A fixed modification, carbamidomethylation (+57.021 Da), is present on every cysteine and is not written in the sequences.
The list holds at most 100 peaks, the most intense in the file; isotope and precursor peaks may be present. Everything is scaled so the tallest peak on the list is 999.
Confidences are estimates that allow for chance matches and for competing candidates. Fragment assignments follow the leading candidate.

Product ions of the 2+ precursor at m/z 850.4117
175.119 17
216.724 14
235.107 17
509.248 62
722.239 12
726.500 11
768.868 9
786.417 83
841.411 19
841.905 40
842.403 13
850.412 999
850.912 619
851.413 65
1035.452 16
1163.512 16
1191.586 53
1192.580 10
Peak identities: 175.119 [y1]; 509.248 [y4]; 768.868 [y14++]; 235.107 [b2]; 1191.586 [b11]; 1035.452 [y9-NH3]; 1163.512 [y10-NH3]; 841.411 [parent-H2O++]; 841.905 [parent-NH3++]; 850.412 [parent++]; 842.403 [parent-NH3++ M+1]; 850.912 [parent++ M+1]; 851.413 [parent++ M+2]; 1192.580 [b11 M+1]
Proposed sequence: YAATIQSQRGDYNGR
Assignment confidence: very likely
Not ruled out: none found
Elemental formula: C71H110N24O25 | Theoretical neutral mass: 1698.8074 Da | Precursor error: +0.9 ppm | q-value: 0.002 | Protein's organism: Frankia alni | Neutral mass: 1698.809 Da | Order taken from the database: A3-D11, Y12-G14

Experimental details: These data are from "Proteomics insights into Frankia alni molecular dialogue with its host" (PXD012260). The sample was obtained from Frankia alni ACN14a. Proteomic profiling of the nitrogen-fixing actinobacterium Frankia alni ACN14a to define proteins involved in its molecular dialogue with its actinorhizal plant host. Conditions of this sample: strain: ACN14a. Digestion was done with trypsin. Acquired on Q Exactive.